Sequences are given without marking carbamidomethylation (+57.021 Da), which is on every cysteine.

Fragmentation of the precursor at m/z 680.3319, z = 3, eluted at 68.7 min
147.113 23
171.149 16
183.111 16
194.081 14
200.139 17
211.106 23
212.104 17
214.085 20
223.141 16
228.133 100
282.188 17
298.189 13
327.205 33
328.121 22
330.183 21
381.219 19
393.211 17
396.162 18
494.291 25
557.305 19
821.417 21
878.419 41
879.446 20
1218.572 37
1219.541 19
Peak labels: y1 +K at 147.113, y3 +YA at 381.219, y4 +L at 494.291, y8 at 878.419, b2 +VQ at 228.133, b3 +V at 327.205, b7 at 821.417, b11 at 1218.572, b2-17 at 211.106, a2 at 200.139, internal PN at 212.104
Candidate peptides:
* VQVVTFM[+15.9949]PNEGPDDLYAK (confidence 0.90)
Modifications: oxidation on M7; Molecular formula: C91H139N21O30S; Monoisotopic mass: 2037.9717 Da; Mass error: +1.0 ppm; Matched intensity: 59%; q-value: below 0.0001; Protein's organism: Streptococcus pneumoniae

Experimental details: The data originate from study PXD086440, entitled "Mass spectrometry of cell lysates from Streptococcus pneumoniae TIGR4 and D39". The study covers Streptococcus pneumoniae TIGR4 and Streptococcus pneumoniae D39. Digestion protease: trypsin. Mass spectrometer used: Q Exactive HF.